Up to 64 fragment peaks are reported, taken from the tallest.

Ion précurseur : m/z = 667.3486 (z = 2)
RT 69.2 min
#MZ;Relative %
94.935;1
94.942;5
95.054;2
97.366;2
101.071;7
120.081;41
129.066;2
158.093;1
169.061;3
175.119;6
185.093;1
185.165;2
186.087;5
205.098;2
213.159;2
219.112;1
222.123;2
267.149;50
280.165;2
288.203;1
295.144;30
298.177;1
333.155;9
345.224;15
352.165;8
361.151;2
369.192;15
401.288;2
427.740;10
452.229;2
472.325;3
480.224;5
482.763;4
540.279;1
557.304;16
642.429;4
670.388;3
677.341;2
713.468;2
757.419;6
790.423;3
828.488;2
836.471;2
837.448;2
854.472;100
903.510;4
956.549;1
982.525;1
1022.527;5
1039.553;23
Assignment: FFGQPSLPDGLR
How sure: very high
Runners-up: -
Molecular formula: C62H92N16O17 | Mass error: +0.0 ppm | Share of listed intensity explained: 85% | Backbone bonds with an ion: 9 of 11 | Source protein: Formyl transferase N-terminal domain-containing protein (Pden_0090, A1AY63) | Residues: 67-78 | Organism: Paracoccus denitrificans | Residues the ladder does not order: P8-D9
Fragment ions: 175.119 is y1, 288.203 is y2, 345.224 is y3, 557.304 is y5, 670.388 is y6, 757.419 is y7, 854.472 is y8, 427.740 is y8++, 982.525 is y9, 1039.553 is y10, 295.144 is b2, 352.165 is b3, 480.224 is b4, 158.093 is y1-NH3, 540.279 is y5-NH3, 837.448 is y8-NH3, 482.763 is y9-H2O++, 1022.527 is y10-NH3, 267.149 is a2, 452.229 is a4, 185.093 is int PS, 186.087 is int GQ, 205.098 is int FG, 280.165 is int PSL-H2O, 298.177 is int PSL, 333.155 is int FGQ, 101.071 is immonium Q, 120.081 is immonium F
Probably mixed in: VLEGLSGANSDQDAGIAIIR, 3+, precursor 667.02. Ions: 213.159 is b2, 401.288 is y3, 472.325 is y4, 642.429 is y6, 713.468 is y7, 828.488 is y8, 956.549 is y9

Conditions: This one is from Paracoccus denitrificans SD1. Recorded for this sample: material: cells. Proteolysis: trypsin. MS/MS on Orbitrap Exploris 480, fragmentation by HCD.